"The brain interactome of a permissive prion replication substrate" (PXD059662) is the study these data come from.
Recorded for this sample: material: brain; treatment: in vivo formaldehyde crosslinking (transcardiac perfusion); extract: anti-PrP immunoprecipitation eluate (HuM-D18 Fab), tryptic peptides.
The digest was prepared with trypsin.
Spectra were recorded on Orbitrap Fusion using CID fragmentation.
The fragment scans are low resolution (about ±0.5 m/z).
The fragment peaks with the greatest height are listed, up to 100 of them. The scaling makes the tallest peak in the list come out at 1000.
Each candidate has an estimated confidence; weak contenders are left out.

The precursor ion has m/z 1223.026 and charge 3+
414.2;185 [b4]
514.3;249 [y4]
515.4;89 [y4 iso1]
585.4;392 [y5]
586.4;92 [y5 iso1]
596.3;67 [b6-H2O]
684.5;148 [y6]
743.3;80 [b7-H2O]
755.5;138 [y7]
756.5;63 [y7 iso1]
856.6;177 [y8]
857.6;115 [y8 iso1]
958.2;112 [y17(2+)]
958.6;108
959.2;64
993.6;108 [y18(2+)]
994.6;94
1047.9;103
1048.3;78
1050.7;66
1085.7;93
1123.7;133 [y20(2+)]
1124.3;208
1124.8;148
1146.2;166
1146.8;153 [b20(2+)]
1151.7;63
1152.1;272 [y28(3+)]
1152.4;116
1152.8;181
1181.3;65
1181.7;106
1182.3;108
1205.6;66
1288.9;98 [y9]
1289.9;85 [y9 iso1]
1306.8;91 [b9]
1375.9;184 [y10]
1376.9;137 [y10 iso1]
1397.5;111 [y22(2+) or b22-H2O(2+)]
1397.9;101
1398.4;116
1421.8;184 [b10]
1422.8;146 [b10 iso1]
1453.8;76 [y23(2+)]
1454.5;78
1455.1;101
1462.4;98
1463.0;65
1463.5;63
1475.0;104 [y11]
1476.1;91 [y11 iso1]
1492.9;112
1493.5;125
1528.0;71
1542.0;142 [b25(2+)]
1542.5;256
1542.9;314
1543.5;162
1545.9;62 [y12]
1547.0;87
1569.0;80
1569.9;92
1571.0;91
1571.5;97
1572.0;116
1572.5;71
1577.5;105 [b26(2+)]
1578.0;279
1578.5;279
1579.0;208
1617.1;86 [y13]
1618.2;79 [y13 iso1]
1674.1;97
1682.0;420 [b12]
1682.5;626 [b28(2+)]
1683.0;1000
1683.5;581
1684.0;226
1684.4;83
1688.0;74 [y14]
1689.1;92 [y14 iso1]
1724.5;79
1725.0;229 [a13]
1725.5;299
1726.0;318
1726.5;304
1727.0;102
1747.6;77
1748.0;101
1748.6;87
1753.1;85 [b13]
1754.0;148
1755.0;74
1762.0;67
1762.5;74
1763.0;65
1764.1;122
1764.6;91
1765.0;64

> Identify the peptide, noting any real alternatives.
1. [+42.0106]-GDQALSFLK[+304.2054]DFLAGGIAAAVSK[+304.2054]TAVAPIER	very strong

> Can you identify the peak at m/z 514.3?
Identity of m/z 514.3: y4 - the last 4 residues (PIER), charge 1+.